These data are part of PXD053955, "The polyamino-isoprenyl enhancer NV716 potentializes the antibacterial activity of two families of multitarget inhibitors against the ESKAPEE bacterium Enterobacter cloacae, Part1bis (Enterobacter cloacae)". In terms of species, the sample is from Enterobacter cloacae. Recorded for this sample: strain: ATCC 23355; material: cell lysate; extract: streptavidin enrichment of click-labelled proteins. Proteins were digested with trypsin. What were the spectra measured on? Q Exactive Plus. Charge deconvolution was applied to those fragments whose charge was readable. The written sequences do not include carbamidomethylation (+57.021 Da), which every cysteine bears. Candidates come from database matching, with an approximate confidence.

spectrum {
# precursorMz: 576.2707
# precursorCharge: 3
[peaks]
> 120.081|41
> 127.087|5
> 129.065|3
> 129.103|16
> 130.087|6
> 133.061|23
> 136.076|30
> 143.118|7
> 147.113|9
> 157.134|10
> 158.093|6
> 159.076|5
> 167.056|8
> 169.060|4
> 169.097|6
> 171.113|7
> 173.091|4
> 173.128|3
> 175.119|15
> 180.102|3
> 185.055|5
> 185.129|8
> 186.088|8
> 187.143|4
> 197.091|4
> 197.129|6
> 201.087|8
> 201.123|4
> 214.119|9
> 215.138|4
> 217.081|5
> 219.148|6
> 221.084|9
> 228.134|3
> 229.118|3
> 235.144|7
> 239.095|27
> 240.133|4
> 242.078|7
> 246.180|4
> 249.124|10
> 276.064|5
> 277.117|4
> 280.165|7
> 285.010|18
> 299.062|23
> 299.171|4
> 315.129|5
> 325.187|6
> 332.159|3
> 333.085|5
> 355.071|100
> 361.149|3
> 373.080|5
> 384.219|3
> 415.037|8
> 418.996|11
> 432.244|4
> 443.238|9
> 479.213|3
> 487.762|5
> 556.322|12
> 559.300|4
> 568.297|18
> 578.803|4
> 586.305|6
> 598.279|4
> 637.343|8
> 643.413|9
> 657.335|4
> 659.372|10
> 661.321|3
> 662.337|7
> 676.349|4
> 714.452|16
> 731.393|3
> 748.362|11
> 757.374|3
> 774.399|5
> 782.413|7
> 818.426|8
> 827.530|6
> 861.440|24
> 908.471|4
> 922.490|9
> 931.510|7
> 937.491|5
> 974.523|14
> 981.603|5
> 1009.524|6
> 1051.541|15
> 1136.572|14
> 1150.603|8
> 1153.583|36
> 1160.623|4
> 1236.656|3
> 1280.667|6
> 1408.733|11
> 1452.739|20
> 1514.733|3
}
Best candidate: DCGAYSVLSHYQK[Carbamyl]R (40%) or something else (60%)
Neutral mass: 1725.790 Da
Ions assigned: 136.076 (Y immonium) | 158.093 (y1-NH3) | 175.119 (y1) | 276.064 (b2) | 333.085 (b3) | 487.762 (y7++) | 637.343 (y4) | 662.337 (y10++) | 757.374 (y5-NH3) | 774.399 (y5) | 861.440 (y6) | 974.523 (y7) | 1160.623 (y9)